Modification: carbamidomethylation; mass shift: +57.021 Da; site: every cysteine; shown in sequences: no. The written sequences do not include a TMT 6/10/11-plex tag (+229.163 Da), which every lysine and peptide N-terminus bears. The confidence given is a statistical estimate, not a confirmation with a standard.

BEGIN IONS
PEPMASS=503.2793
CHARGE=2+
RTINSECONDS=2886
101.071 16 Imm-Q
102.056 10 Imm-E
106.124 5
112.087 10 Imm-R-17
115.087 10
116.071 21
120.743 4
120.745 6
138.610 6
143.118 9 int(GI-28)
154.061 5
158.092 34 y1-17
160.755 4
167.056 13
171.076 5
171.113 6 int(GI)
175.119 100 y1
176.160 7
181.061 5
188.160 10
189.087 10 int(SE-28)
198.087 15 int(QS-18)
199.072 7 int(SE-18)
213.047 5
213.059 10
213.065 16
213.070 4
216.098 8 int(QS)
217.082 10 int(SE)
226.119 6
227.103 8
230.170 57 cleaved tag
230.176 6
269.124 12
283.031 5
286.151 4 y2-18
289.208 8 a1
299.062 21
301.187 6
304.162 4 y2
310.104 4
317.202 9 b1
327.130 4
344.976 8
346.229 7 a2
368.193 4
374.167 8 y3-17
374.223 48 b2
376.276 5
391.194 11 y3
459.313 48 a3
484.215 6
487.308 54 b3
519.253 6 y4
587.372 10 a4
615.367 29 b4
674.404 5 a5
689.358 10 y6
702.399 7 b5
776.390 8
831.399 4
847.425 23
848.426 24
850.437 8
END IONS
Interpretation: SGIQSER [99%]
Mods: only the fixed ones
Theoretical neutral mass: 1004.5454 Da
Backbone bonds with an ion: 6 of 6
Precursor neutral mass: 1004.544 Da
Order not shown by the fragments: none

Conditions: Derived from Drosophila melanogaster. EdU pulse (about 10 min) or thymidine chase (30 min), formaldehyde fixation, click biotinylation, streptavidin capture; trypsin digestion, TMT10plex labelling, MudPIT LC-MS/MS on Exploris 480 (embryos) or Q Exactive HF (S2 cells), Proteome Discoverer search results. Experimental condition: material: whole embryos; time: 3-5 h after egg laying (post-MZT); extract: iPOND streptavidin pull-down of EdU-labelled nascent chromatin; multiplexed conditions: EdU pulse and thymidine chase replicates. The proteins underwent trypsin digestion. Fragmentation was carried out by HCD.